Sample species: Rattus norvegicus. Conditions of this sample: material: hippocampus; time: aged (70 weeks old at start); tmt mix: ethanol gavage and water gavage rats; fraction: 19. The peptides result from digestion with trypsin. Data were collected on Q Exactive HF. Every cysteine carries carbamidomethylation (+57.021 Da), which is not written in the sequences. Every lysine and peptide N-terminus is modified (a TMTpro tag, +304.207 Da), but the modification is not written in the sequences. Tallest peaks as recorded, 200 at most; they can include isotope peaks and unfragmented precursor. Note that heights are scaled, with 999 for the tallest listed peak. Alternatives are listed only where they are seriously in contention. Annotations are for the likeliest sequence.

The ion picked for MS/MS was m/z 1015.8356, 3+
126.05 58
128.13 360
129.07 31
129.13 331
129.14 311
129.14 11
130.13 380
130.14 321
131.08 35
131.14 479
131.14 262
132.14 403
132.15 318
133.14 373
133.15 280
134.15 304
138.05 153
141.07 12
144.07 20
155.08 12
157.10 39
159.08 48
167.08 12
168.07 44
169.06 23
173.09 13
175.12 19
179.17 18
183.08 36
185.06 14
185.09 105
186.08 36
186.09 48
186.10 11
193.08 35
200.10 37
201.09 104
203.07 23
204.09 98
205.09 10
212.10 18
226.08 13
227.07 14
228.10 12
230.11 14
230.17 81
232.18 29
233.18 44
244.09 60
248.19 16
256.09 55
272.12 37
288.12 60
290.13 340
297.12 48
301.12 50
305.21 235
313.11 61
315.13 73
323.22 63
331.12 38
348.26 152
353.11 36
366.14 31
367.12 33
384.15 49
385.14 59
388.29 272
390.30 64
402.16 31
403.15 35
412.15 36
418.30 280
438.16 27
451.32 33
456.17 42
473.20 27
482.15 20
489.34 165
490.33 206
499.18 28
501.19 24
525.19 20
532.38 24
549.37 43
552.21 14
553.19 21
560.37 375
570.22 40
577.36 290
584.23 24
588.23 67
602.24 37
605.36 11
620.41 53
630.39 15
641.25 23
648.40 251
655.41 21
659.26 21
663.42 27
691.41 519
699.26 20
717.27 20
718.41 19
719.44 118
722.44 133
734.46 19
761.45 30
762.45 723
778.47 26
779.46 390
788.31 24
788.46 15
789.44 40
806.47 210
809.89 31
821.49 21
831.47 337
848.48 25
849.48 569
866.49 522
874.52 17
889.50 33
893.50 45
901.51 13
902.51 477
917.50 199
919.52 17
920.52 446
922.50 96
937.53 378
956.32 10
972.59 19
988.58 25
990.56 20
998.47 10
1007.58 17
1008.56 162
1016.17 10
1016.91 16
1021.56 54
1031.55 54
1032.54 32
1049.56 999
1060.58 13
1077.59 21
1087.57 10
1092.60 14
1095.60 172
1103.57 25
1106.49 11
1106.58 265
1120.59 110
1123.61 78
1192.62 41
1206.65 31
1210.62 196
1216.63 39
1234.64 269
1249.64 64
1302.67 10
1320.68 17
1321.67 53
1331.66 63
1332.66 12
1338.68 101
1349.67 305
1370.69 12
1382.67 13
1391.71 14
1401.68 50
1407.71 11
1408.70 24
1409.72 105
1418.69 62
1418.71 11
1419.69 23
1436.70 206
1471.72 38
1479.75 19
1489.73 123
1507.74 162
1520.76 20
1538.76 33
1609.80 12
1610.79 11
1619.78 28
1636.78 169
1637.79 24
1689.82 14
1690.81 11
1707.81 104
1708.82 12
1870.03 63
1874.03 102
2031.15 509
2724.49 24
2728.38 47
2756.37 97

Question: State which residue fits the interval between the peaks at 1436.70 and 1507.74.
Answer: Here the gap is 71.04, a match for alanine (A) with its residue mass of 71.04.

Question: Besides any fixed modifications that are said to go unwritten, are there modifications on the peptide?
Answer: Negative.

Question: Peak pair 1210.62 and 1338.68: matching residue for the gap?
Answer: The spacing of 128.06 matches glutamine (Q), whose residue mass is 128.06.

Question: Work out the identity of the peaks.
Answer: 193.08: y2 | 290.13: y3 | 722.44: y4 | 779.46: y5 | 866.49: y6 | 937.53: y7 | 1008.56: y8 | 1095.60: y9 | 1210.62: y10 | 1338.68: y11 | 1409.72: y12 | 1538.76: y13 | 1609.80: y14 | 418.30: b1 | 489.34: b2 | 560.37: b3 | 691.41: b4 | 762.45: b5 | 849.48: b6 | 920.52: b7 | 1049.56: b8 | 1106.58: b9 | 1234.64: b10 | 1349.67: b11 | 1436.70: b12 | 1507.74: b13 | 1636.78: b14 | 1707.81: b15 | 2756.37: b23 | 272.12: y3-18 | 761.45: y5-18 | 848.48: y6-18 | 919.52: y7-18 | 990.56: y8-18 | 1077.59: y9-18 | 1192.62: y10-18 | 1320.68: y11-18 | 1321.67: y11-17 | 1391.71: y12-18 | 1520.76: y13-18 | 831.47: b6-18 | 902.51: b7-18 | 1031.55: b8-18 | 1216.63: b10-18 | 1331.66: b11-18 | 1418.69: b12-18 | 1489.73: b13-18 | 1689.82: b15-18 | 1418.71: b24-17^2+ | 390.30: a1 | 532.38: a3 | 663.42: a4 | 734.46: a5 | 821.49: a6 | 1021.56: a8 | 1206.65: a10 | 1408.70: a12 | 1479.75: a13 | 2728.38: a23 | 131.08: int AS-28 | 141.07: int AS-18 | 157.10: int PS-28 | 159.08: int AS | 167.08: int PS-18 | 173.09: int AE-28 | 183.08: int AE-18 | 185.06: int DS-18 | 185.09: int PS | 186.09: int GQ | 200.10: int AQ | 201.09: int AE | 203.07: int DS | 212.10: int ASA-18 | 230.11: int ASA | 244.09: int QD | 288.12: int SAE | 297.12: int EGQ-18 | 301.12: int GQD | 313.11: int QDS-18 | 315.13: int EGQ | 331.12: int QDS | 402.16: int QDSA | 403.15: int DSAE | 490.33: int GK | 577.36: int SGK | 648.40: int ASGK | 305.21: whole tag | 128.13: reporter ion | 129.13: reporter ion | 129.14: reporter ion | 129.14: reporter ion | 130.13: reporter ion | 130.14: reporter ion | 131.14: reporter ion | 131.14: reporter ion | 132.14: reporter ion | 132.15: reporter ion | 133.14: reporter ion | 133.15: reporter ion | 134.15: reporter ion | 186.10: int PS M+1 | 1332.66: b11-18 M+1 | 1419.69: b12-18 M+1 | 1637.79: b14 M+1 | 1690.81: b15-18 M+1 | 1708.82: b15 M+1

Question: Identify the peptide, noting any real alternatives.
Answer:
- IAAMASAEGQDSAEAQDSAASGKPSS	firm, 99%